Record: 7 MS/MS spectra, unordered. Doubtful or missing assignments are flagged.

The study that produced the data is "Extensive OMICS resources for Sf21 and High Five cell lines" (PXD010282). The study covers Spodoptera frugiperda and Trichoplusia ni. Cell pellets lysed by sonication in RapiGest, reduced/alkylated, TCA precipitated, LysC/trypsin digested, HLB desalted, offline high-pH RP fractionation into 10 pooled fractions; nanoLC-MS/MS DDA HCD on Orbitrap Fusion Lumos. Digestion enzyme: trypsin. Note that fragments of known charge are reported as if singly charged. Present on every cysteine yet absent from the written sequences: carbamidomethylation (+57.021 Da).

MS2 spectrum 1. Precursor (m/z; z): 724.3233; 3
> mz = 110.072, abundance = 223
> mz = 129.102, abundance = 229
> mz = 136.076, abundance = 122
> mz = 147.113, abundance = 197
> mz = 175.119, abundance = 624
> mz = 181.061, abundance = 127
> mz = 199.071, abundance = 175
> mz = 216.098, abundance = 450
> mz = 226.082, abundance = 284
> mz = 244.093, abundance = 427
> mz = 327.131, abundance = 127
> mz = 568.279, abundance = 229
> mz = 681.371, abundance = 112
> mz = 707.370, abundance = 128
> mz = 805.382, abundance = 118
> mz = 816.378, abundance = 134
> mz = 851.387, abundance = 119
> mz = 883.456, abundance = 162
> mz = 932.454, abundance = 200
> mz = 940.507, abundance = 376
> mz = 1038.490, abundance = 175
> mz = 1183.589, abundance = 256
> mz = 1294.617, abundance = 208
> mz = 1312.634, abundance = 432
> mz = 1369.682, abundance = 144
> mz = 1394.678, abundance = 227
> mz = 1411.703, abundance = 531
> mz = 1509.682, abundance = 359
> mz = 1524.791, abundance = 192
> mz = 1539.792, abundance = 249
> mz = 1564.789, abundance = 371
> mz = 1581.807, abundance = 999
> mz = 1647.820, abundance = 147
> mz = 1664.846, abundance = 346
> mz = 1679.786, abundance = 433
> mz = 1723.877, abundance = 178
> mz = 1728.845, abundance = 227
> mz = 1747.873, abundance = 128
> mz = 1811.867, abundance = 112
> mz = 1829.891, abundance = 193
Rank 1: NETM(ox)GLVEQDESRPAS(ph)RR
Estimated probability: 0.80
Also possible: NETM(ox)GLVEQDES(ph)RPASRR 0.10
The doubt is over which residue is modified.
Explained peaks under the best match: y1+ (175.119), a2+ (216.098), b2-H2O+ (226.082), b2+ (244.093), b3-H2O+ (327.131), y6-NH3+ (805.382), y8-H3PO4+ (940.507), y8+ (1038.490), y10-H3PO4+ (1183.589), y11-H3PO4+ (1312.634), y12-H3PO4+ (1411.703), y12+ (1509.682), y13-H3PO4+ (1524.791), y14-H3PO4+ (1581.807), y14+ (1679.786), y15-H3PO4+ (1728.845), y16-H3PO4+ (1829.891)

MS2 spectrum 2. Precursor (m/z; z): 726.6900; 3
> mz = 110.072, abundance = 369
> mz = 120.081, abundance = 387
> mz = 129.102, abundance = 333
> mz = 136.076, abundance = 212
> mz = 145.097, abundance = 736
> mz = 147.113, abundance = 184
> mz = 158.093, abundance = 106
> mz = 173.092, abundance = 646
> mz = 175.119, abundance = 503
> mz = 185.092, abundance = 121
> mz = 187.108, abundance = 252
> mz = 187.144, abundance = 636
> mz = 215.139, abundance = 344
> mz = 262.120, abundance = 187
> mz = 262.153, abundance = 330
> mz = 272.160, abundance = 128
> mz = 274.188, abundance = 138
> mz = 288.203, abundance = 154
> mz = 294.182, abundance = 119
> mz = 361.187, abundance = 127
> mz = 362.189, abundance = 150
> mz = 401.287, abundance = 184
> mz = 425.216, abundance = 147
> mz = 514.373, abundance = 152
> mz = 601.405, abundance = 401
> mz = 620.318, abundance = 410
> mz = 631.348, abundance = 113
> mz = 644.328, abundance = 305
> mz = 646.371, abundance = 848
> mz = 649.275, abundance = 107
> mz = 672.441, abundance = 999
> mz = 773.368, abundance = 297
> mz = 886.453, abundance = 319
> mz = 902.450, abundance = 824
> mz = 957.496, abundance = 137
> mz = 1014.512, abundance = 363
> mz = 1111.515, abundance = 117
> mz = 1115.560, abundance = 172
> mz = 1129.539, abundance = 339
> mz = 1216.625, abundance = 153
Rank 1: LASTNTNNTGANTN(deam)AARTDLR via the M+1 peak
Estimated probability: 0.20
Also possible: LASTNTNNTGAN(deam)TNAARTDLR via the M+1 peak 0.15; LASTN(deam)TNNTGANTNAARTDLR via the M+1 peak 0.10; LASTNTNN(deam)TGANTNAARTDLR via the M+1 peak 0.05; anything else 0.50
Explained peaks under the best match: y1-NH3+ (158.093), y1+ (175.119), b3+ (272.160), y2+ (288.203), y10-NH3+ (1115.560)

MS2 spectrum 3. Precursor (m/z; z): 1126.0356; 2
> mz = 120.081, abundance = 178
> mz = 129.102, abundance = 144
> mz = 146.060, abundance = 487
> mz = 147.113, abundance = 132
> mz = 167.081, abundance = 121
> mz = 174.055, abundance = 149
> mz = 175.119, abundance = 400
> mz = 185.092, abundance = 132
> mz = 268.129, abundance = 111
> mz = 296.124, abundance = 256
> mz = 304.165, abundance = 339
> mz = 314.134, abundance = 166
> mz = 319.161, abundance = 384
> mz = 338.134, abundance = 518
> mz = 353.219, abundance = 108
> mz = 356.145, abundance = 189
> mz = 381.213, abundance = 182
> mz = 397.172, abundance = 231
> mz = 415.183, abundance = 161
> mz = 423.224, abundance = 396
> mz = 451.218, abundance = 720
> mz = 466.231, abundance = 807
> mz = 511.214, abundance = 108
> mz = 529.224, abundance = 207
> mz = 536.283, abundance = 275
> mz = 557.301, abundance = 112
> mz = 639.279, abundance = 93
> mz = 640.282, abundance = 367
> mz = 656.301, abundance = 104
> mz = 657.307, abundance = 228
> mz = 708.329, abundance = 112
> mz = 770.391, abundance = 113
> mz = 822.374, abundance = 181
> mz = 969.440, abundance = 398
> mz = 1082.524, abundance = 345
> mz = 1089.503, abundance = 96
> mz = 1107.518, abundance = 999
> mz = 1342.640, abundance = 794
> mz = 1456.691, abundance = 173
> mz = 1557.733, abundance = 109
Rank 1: LN(-nh3)GLPSETNPYLFNGDFVDR
Estimated probability: 0.70
Also possible: anything else 0.30
Explained peaks: Imm-F (120.081), y1+ (175.119), b3+ (268.129), int(PSE-H2O) (296.124), int(PSE) (314.134), a4+ (353.219), b4+ (381.213), int(PSET) (415.183), int(PSETN) (529.224), y4+ (536.283), y6+ (708.329), y7+ (822.374), y8+ (969.440), y9+ (1082.524), y11+ (1342.640), y12+ (1456.691), y13+ (1557.733)

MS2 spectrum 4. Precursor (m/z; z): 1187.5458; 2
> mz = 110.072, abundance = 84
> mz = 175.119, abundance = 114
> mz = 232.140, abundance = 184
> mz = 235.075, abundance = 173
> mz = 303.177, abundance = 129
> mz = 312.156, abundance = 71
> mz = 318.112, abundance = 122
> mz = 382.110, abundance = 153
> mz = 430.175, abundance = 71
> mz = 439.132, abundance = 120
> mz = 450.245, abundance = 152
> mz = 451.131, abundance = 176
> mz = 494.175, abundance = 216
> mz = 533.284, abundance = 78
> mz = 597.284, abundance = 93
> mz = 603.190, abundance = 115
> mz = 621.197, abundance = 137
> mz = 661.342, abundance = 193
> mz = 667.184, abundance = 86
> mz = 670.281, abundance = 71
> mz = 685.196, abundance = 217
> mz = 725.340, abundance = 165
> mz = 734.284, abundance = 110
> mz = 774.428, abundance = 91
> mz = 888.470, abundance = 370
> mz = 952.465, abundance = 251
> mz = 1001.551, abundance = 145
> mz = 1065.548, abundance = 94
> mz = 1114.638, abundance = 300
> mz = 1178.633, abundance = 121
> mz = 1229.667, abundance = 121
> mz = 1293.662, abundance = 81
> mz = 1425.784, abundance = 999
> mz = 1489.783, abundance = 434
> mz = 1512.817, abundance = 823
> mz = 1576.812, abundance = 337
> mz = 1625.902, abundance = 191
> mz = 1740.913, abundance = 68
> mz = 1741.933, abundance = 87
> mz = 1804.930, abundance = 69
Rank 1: M(diox)SMGMDISPVDLINIQM(ox)FAGR
Estimated probability: 0.45
Also possible: MSM(diox)GMDISPVDLINIQM(ox)FAGR 0.40
The doubt is over which residue is modified.
Explained peaks under the best match: y1+ (175.119), y2+ (232.140), y3+ (303.177), int(PVD) (312.156), b3+ (382.110), b4+ (439.132), y4+ (450.245), y5-CH4SO+ (533.284), y5+ (597.284), y6-CH4SO+ (661.342), b6-H2O+ (667.184), b6+ (685.196), y6+ (725.340), y7-CH4SO+ (774.428), y8-CH4SO+ (888.470), y8+ (952.465), y9-CH4SO+ (1001.551), y9+ (1065.548), y10-CH4SO+ (1114.638), y10+ (1178.633), y11-CH4SO+ (1229.667), y11+ (1293.662), y13-CH4SO+ (1425.784), y13+ (1489.783), y14-CH4SO+ (1512.817), y14+ (1576.812), y15-CH4SO+ (1625.902), y16+ (1804.930)

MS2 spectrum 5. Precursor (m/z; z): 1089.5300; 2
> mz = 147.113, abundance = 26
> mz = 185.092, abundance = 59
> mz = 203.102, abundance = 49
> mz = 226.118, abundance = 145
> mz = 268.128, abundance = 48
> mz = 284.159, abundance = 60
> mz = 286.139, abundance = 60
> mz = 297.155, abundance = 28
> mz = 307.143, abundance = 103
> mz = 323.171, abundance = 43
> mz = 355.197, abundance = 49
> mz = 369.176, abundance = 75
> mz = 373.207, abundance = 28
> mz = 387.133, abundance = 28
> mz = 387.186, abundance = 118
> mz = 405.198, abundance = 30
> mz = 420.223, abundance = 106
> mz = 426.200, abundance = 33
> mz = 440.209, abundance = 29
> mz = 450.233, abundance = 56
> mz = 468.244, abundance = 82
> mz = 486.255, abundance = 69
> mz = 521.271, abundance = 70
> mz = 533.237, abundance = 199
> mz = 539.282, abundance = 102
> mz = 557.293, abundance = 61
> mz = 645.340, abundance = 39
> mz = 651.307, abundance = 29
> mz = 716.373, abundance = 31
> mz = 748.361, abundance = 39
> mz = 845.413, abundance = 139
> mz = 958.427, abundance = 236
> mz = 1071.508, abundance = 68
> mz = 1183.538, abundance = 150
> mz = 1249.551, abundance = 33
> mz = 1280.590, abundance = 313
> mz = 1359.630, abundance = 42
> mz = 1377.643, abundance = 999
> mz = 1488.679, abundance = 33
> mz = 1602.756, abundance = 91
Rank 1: TTTTVAPQPPPQPQAEPECK via the M+1 peak
Estimated probability: 0.99
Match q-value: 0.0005
Explained peaks: y1+ (147.113), b2-H2O+ (185.092), b2+ (203.102), int(PQ) (226.118), b3-H2O+ (286.139), int(APQ) (297.155), y2+ (307.143), int(PQP) (323.171), int(TTVA) (373.207), int(PEC) (387.133), b4-H2O+ (387.186), b4+ (405.198), int(PQPP) (420.223), int(PQAE) (426.200), b5-H2O+ (486.255), y4+ (533.237), b6-H2O+ (557.293), int(PQPQAE) (651.307), y8+ (958.427), y10+ (1183.538), y11+ (1280.590), y12-H2O+ (1359.630), y12+ (1377.643), y13-NH3+ (1488.679), y14+ (1602.756)

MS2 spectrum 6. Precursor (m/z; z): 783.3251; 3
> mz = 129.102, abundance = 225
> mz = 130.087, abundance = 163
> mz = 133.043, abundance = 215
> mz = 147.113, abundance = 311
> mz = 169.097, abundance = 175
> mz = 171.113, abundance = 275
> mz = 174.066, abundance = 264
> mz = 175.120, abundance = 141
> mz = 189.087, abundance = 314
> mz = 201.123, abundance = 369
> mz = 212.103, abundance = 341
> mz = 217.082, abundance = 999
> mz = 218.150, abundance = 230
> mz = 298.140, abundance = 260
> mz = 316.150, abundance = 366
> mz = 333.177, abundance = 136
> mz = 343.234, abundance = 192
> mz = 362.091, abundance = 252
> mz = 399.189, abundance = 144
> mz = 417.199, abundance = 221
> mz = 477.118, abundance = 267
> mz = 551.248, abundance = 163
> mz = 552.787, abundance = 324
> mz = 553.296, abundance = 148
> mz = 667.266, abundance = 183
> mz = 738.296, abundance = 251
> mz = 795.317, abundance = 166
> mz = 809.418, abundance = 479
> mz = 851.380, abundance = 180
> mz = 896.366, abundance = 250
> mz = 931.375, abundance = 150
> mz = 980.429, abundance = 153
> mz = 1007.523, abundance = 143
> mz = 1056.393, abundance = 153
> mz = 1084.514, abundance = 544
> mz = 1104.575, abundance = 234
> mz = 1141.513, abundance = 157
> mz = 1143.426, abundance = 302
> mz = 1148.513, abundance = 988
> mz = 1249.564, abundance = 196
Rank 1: LGADSVNEDTTTSCTEDSMDAK via the M+1 peak
Estimated probability: 0.90
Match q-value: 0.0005
Explained peaks: y1-H2O+ (129.102), y1-NH3+ (130.087), Imm-C(cam) (133.043), y1+ (147.113), b2+ (171.113), y2-NH3+ (201.123), y2+ (218.150), y3-NH3+ (316.150), y3+ (333.177), y5+ (551.248), y7+ (795.317), y8+ (896.366), y9+ (1056.393), y10+ (1143.426)

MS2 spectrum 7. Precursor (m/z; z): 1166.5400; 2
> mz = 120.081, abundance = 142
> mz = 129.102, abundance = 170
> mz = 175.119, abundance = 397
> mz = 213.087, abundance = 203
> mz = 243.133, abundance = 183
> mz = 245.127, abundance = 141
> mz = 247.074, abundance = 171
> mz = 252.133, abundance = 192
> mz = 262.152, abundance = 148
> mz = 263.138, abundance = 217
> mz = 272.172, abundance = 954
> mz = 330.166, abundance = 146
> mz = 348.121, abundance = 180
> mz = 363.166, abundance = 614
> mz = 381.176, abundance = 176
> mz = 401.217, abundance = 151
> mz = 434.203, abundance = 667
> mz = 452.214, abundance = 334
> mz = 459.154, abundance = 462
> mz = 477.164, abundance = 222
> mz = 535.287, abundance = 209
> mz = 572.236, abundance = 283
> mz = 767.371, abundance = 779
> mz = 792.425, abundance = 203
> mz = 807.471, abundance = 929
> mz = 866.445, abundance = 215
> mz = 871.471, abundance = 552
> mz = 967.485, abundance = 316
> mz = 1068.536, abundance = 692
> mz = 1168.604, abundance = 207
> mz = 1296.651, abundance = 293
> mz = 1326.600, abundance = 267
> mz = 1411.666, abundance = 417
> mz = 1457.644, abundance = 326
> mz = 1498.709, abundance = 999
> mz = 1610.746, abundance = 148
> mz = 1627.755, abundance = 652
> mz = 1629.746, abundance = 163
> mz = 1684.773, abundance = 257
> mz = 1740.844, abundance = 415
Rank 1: ETMDLLESDEVTTVTMSSVSR via the M+2 peak
Estimated probability: 0.99
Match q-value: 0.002
Explained peaks: y1+ (175.119), b2-H2O+ (213.087), int(LE) (243.133), y2-NH3+ (245.127), int(MD) (247.074), y2+ (262.152), int(LES) (330.166), int(TMD) (348.121), b4-H2O+ (459.154), b4+ (477.164), y5+ (535.287), b5-H2O+ (572.236), y7+ (767.371), y8+ (866.445), y9+ (967.485), y10+ (1068.536), y12+ (1296.651), y13+ (1411.666), y14+ (1498.709), y15-NH3+ (1610.746), y15+ (1627.755), y16+ (1740.844)